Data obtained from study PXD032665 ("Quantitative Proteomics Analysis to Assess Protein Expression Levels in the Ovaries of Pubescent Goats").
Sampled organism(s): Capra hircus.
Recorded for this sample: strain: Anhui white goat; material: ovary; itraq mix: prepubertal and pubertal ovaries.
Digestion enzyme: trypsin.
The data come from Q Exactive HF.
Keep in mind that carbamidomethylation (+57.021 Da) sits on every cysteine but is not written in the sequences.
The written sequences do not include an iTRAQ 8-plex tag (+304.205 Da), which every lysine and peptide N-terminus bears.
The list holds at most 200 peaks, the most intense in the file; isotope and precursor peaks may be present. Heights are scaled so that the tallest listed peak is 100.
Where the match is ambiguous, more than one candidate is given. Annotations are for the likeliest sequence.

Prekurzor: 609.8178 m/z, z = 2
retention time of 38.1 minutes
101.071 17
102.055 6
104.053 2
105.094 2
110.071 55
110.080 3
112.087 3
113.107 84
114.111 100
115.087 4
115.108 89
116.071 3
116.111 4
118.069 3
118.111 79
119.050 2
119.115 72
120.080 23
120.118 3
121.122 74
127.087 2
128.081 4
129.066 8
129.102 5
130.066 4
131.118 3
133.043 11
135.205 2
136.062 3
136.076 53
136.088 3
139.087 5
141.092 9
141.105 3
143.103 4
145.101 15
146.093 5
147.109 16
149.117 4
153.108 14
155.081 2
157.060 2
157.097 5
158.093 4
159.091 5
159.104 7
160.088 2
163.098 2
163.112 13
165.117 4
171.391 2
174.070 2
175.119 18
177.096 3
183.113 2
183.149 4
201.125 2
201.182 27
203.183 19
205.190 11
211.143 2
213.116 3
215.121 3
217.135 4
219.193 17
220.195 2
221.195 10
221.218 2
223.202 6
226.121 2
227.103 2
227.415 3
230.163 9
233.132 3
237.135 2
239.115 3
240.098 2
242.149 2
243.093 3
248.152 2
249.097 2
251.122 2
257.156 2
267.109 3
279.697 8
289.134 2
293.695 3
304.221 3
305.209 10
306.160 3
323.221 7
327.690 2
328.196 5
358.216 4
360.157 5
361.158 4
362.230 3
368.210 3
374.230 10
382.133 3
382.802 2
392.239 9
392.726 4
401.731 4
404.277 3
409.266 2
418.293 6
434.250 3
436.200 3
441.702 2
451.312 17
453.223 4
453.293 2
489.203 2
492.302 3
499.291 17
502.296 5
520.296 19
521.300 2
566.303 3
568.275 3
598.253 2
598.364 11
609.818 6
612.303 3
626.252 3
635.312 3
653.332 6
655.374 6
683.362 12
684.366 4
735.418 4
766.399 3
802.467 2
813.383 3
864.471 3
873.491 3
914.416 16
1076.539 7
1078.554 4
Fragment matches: 175.119 y1 +R | 306.160 y2 +M | 453.223 y3 +F | 566.303 y4 +L | 813.383 y6 +CS | 653.332 b3 +TCS | 766.399 b4 +L | 158.093 y1-NH3 | 289.134 y2-NH3 | 436.200 y3-NH3 | 635.312 b3-H2O | 609.818 parent++ | 104.053 M immonium | 112.087 R-NH3 immonium | 133.043 C(cam) immonium | 113.107 reporter | 114.111 reporter | 115.108 reporter | 116.111 reporter | 118.111 reporter | 119.115 reporter | 120.118 reporter | 121.122 reporter
Potential peptides:
#1 TCSLFMR (prob. 90%)
PTMs: only the fixed ones
Calculated monoisotopic mass: 1217.6204 Da
Precursor mass error: +0.6 ppm
Intensity explained: 44%
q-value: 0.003
Neutral mass: 1217.621 Da